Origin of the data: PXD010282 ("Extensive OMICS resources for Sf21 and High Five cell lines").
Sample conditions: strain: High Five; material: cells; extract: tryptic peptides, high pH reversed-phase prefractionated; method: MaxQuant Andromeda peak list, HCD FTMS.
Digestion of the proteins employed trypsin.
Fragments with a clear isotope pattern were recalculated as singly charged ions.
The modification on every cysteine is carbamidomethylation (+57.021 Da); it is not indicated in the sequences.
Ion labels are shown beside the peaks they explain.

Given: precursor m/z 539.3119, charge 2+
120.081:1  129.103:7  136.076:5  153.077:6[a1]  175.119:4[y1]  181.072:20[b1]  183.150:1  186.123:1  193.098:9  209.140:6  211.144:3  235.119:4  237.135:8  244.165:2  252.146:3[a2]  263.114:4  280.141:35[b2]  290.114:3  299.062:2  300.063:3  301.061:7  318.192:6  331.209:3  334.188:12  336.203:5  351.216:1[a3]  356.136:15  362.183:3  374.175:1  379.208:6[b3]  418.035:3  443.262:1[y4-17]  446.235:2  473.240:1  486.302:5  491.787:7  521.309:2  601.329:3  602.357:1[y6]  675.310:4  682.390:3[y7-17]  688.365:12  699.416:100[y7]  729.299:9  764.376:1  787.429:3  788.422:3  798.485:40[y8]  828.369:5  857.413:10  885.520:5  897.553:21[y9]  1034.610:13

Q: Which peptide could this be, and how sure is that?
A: (+43.01)-HVVPAATALR
ID confidence: 85%
Not ruled out: nothing close

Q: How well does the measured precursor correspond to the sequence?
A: Against the calculated m/z of 539.3118, the error is +0.2 ppm.